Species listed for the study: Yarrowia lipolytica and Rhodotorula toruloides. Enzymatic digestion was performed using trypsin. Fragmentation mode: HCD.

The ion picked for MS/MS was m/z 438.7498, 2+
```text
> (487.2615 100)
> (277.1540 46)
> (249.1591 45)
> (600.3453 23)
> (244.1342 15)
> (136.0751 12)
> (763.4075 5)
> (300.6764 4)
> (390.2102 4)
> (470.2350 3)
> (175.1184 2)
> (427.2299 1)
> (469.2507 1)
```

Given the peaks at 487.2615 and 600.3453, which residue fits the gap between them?
That is a gap of 113.0838, so it matches leucine or isoleucine (L/I) (residue mass 113.0841).

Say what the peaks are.
* 487.2615 = y5
* 277.1540 = b2
* 249.1591 = a2
* 600.3453 = y6
* 244.1342 = y5²⁺
* 136.0751 = immonium Y
* 763.4075 = y7
* 300.6764 = y6²⁺
* 390.2102 = y4
* 470.2350 = y5-NH3
* 175.1184 = y1
* 469.2507 = y5-H2O

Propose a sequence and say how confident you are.
LYIPGSAR (99%)

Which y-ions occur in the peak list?
y1, y4, y5, y6 and y7.